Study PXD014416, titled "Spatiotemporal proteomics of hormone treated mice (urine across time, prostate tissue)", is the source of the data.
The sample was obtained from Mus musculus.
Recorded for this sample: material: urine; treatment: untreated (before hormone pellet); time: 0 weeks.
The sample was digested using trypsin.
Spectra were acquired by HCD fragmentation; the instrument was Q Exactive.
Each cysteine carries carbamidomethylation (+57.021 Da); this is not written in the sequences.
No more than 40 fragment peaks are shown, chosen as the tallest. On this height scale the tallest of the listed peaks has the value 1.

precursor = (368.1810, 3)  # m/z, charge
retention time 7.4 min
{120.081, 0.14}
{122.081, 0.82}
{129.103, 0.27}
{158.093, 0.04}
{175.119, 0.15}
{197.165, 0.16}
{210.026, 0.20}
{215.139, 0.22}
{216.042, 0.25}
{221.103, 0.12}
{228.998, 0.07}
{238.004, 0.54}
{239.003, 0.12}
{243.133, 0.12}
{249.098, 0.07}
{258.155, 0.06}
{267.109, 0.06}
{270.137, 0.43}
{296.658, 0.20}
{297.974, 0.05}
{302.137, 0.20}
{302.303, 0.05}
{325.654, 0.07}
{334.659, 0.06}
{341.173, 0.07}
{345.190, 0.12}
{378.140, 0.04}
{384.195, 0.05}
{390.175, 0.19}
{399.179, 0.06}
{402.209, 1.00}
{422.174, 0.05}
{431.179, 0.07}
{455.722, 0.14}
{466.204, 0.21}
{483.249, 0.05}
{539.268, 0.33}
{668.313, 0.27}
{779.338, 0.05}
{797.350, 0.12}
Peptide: KIEEHGSM[Oxidation]R, favoured, 80%
Annotation:
158.093: y1-NH3
175.119: y1
258.155: y2-CH4SO
270.137: y5-CH4SO^2
302.137: y5^2
345.190: y3-CH4SO
399.179: y7-CH4SO^2
402.209: y4-CH4SO
422.174: y7-H2O^2
431.179: y7^2
466.204: y4
483.249: b4-NH3
539.268: y5-CH4SO
668.313: y6-CH4SO
797.350: y7-CH4SO